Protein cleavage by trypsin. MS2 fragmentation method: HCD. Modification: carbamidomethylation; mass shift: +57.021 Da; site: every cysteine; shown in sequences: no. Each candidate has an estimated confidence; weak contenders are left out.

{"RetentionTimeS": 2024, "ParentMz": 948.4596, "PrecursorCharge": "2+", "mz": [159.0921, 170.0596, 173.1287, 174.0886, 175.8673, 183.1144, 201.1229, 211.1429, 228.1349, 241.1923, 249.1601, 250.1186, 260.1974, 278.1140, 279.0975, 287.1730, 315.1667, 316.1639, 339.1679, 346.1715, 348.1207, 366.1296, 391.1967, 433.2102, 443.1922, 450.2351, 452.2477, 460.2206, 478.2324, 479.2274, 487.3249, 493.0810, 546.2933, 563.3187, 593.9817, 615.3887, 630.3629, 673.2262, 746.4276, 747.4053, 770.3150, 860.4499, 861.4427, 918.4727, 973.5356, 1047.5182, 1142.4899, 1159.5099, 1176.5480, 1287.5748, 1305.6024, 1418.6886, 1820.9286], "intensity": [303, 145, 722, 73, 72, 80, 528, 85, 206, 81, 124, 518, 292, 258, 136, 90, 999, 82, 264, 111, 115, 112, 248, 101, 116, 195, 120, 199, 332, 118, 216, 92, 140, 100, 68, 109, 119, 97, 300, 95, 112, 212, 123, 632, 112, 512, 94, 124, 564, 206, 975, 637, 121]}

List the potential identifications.
SLNYLEEEGDMQNIIK, 99%

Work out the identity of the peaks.
173.1287 = a2, 183.1144 = b2-H2O, 201.1229 = b2, 228.1349 = internal LN, 250.1186 = internal NY-CO, 260.1974 = y2, 278.1140 = internal NY, 287.1730 = a3, 315.1667 = b3, 391.1967 = internal LNY, 450.2351 = a4, 460.2206 = b4-H2O, 478.2324 = b4, 487.3249 = y4, 615.3887 = y5, 746.4276 = y6, 861.4427 = y7, 918.4727 = y8, 1047.5182 = y9, 1176.5480 = y10, 1305.6024 = y11, 1418.6886 = y12

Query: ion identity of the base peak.
m/z 315.1667 is labelled b3, which refers to the first 3 residues (SLN), charge 1+.

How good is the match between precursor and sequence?
m/z (calc) = 948.4564; error = +3.4 ppm.